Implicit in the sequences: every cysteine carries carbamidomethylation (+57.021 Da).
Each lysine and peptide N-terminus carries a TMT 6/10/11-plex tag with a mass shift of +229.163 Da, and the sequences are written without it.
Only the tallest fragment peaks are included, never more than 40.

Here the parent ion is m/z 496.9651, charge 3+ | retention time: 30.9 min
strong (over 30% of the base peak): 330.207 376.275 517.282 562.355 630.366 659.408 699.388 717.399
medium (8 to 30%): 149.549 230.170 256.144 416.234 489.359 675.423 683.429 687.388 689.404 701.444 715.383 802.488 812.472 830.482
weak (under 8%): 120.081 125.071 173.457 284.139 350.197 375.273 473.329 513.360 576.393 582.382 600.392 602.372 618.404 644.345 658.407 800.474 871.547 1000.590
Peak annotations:
- 659.41: y3
- 699.39: b5-H2O
- 717.40: b5
- 376.28: y1
- 562.36: y2
- 330.21: y3++
- 517.28: b3
- 630.37: b4
- 416.23: b2
- 230.17: cleaved tag
- 830.48: b6
- 812.47: b6-H2O
- 689.40: a5
- 256.14: int(PW-CO)
- 802.49: a6
- 602.37: a4
- 284.14: int(PW)
Likeliest peptide: ADTLSLPWK
Reliability: 99%
Modified residues: only the fixed ones | Molecular formula: C64[13C]8H115N13[15N]2O18 | Precursor error: -1.3 ppm | Matched intensity: 79% | Bonds covered: 7 of 8 | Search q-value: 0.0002 | From protein: Dynein axonemal heavy chain 17 (DNAH17, Q9UFH2) | Species: Homo sapiens | Measured neutral mass: 1487.873 Da
Likely interfering peptide: LGLSTLGELK [z=3] - y2 489.36, b3 513.36, b4 600.39, y3 618.40, y4 675.42, b5 701.44, b7 871.55, b8 1000.59

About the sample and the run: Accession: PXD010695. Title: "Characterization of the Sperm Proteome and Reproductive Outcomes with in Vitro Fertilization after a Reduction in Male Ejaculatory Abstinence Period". Origin (species): Homo sapiens. Sample conditions: material: sperm from semen; clinical group: normal. Digestion: trypsin. The instrument in this experiment was Orbitrap Fusion; ions were fragmented by HCD.